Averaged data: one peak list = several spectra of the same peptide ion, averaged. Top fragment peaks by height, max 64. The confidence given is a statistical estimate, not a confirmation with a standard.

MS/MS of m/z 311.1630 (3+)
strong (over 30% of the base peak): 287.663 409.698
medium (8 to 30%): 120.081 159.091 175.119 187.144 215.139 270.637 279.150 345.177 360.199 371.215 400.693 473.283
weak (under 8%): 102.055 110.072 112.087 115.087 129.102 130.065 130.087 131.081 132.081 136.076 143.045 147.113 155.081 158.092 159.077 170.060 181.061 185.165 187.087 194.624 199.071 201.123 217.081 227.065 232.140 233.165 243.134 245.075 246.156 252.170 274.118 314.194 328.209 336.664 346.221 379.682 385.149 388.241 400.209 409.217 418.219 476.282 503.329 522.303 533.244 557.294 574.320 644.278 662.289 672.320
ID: LEDWGRR 99%
PTMs: none | Matched intensity: 67% | Cleavages seen: 5 of 6 | Source protein: Small ribosomal subunit protein bS6 (rpsF, P02358) | Protein's organism: Escherichia coli | Stretches of unproven order: G5-R6
Fragment assignments: imm(E) (102.055), imm(R-17) (112.087), y1-17 (158.092), imm(W) (159.091), y1 (175.119), y3^2 (194.624), a2 (215.139), internal-ED-28 (217.081), internal-ED-18 (227.065), b2 (243.134), internal-ED (245.075), y4-17^2 (279.150), y4^2 (287.663), y2-17 (314.194), y5-17^2 (336.664), y5^2 (345.177), y3-17 (371.215), y3 (388.241), internal-WGR (400.209), y6-18^2 (400.693), y6^2 (409.698), y4-17 (557.294), y4 (574.320), y5-17 (672.320)

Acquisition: This one is from Escherichia coli. Fragmented using HCD.